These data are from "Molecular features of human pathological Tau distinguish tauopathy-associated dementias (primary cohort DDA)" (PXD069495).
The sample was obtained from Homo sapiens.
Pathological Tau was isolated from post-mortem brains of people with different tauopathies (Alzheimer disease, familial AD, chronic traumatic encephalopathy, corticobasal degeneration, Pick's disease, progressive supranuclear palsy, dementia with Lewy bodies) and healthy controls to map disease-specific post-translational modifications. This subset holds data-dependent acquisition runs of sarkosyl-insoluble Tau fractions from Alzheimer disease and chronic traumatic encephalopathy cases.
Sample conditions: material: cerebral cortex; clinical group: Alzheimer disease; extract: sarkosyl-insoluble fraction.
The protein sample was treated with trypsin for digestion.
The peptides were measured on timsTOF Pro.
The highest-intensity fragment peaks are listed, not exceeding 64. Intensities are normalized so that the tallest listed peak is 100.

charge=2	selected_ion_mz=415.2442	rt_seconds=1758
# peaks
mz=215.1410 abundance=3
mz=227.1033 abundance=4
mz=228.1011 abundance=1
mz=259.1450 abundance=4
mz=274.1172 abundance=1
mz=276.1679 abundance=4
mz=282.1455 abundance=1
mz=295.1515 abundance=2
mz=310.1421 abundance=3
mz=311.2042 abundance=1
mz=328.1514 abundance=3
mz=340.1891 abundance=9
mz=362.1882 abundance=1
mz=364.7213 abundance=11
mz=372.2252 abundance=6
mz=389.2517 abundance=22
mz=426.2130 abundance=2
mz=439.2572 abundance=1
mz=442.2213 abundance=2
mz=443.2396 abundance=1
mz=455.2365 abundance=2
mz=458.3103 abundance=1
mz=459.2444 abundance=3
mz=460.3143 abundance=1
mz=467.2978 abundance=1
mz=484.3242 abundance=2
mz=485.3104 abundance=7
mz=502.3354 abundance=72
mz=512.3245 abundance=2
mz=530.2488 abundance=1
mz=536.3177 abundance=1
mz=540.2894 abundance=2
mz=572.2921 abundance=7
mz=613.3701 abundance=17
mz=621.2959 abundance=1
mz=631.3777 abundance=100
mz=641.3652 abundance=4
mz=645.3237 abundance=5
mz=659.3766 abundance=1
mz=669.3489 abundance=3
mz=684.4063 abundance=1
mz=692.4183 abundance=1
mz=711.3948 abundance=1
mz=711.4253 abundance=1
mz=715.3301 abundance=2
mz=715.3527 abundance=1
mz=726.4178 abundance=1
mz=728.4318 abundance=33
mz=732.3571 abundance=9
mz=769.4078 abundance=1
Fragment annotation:
* 215.1410 = int LT
* 227.1033 = int PE
* 276.1679 = y2
* 310.1421 = b3-H2O
* 328.1514 = b3
* 340.1891 = int PEL
* 364.7213 = y6^2
* 372.2252 = y3-NH3
* 389.2517 = y3
* 484.3242 = y4-H2O
* 485.3104 = y4-NH3
* 502.3354 = y4
* 613.3701 = y5-H2O
* 631.3777 = y5
* 728.4318 = y6
Best candidate: TPELLTR
Confidence: confident
Other possibilities: -
Formula: C36H64N10O12
Calculated monoisotopic mass: 828.4705 Da
Precursor error: +4.0 ppm
Share of listed intensity explained: 81%
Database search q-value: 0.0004
Protein match: Hexokinase-1 (HK1, P19367)
Position in protein: 325-331
Precursor neutral mass: 828.474 Da
Order taken from the database: T6-R7